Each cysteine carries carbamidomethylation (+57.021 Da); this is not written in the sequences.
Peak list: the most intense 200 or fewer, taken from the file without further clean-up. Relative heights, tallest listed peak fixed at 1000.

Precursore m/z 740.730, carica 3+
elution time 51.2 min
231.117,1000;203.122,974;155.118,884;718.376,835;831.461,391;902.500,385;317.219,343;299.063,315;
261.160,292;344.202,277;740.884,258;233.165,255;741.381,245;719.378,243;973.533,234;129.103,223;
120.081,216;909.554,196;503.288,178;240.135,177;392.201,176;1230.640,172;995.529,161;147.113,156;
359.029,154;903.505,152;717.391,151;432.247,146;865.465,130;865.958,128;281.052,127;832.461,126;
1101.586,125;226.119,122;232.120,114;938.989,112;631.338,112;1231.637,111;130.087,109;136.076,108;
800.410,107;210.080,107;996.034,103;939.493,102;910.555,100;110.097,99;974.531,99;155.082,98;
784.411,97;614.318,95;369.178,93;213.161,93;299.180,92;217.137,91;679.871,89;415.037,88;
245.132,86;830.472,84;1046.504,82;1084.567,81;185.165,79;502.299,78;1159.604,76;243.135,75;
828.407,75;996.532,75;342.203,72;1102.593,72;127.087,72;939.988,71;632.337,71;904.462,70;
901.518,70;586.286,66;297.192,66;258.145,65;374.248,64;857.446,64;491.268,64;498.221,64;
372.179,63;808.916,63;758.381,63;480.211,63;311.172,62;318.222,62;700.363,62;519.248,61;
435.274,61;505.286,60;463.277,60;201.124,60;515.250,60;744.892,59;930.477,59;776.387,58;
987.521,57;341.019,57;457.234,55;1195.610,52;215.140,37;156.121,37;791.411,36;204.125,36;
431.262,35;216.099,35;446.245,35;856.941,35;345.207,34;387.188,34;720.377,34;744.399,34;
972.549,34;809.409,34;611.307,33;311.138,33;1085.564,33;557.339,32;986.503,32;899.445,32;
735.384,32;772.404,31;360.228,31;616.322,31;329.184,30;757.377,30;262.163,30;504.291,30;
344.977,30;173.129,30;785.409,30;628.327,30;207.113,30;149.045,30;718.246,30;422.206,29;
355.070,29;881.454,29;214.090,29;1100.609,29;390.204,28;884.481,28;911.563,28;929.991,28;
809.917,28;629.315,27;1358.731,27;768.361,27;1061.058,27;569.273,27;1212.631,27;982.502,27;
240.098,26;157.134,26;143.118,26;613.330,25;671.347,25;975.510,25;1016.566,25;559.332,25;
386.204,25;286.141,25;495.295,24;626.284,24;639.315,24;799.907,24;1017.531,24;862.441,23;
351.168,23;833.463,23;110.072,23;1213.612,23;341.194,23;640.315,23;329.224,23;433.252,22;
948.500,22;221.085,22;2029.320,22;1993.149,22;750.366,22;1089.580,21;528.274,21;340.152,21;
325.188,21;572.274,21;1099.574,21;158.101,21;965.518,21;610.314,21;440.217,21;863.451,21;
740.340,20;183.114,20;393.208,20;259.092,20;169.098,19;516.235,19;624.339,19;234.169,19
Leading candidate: VMLFLEEKEQAALSQAN[Deamidated]GIK
How sure: 99%
Alternative assignments: none found
PTMs: deamidation on N17
Share of listed intensity explained: 62%
Precursor neutral mass: 2219.168 Da
Order taken from the database: G18-I19
Peak labels:
imm. F	120.081
y(1)-H2O	129.103
y(1)-NH3	130.087
y(1)	147.113
internal-LS-CO	173.129
internal-LS-H2O	183.114
internal-LS	201.124
a(2)	203.122
a(2) M+1	204.125
internal-LE-CO	215.140
internal-SQ	216.099
internal-ML-CO	217.137
b(2)	231.117
b(2) M+1	232.120
internal-LF-CO	233.165
internal-LF-CO M+1	234.169
internal-EK-H2O	240.135
internal-LE	243.135
internal-ML	245.132
internal-EK	258.145
internal-EE	259.092
internal-LF	261.160
internal-LF M+1	262.163
internal-N[Deamidated]GI	286.141
internal-LSQ-H2O	311.172
y(3)	317.219
y(3) M+1	318.222
internal-LSQ	329.184
b(3)	344.202
b(3) M+1	345.207
internal-EEK-H2O	369.178
internal-LEE	372.179
internal-LFL	374.248
internal-KEQ	386.204
internal-EEK	387.188
internal-FLE	390.204
internal-MLF	392.201
internal-MLF M+1	393.208
y(4)	432.247
y(4) M+1	433.252
a(4)	463.277
b(4)	491.268
y(5)	503.288
y(5) M+1	504.291
internal-MLFL	505.286
internal-EKEQ	515.250
internal-EEKE	516.235
internal-FLEE	519.248
y(6)-NH3	614.318
y(6)	631.338
y(6) M+1	632.337
y(13) 2+	679.871
y(7)-H2O	700.363
y(7)	718.376
y(7) M+1	719.378
y(7) M+2	720.377
y(14)-H2O 2+	735.384
y(14) 2+	744.399
y(15)-H2O 2+	799.907
y(15)-NH3 2+	800.410
y(15) 2+	808.916
y(8)	831.461
y(8) M+1	832.461
y(8) M+2	833.463
y(16)-NH3 2+	856.941
y(16)-NH3 2+ M+1	857.446
b(7)	862.441
b(7) M+1	863.451
y(16) 2+	865.465
y(9)-H2O	884.481
y(9)	902.500
y(9) M+1	903.505
y(17)-H2O 2+	929.991
y(17)-NH3 2+	930.477
y(17) 2+	938.989
y(17) 2+ M+1	939.493
y(17) 2+ M+2	939.988
y(10)	973.533
y(10) M+1	974.531
y(18) 2+	995.529
y(18) 2+ M+1	996.034
y(18) 2+ M+2	996.532
y(19) 2+	1061.058
y(11)-NH3	1084.567
y(11)-NH3 M+1	1085.564
y(11)	1101.586
y(11) M+1	1102.593
y(12)-H2O	1212.631
y(12)-NH3	1213.612
y(12)	1230.640
y(12) M+1	1231.637
y(13)	1358.731

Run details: Sample species: Homo sapiens. MS/MS fragmentation: HCD.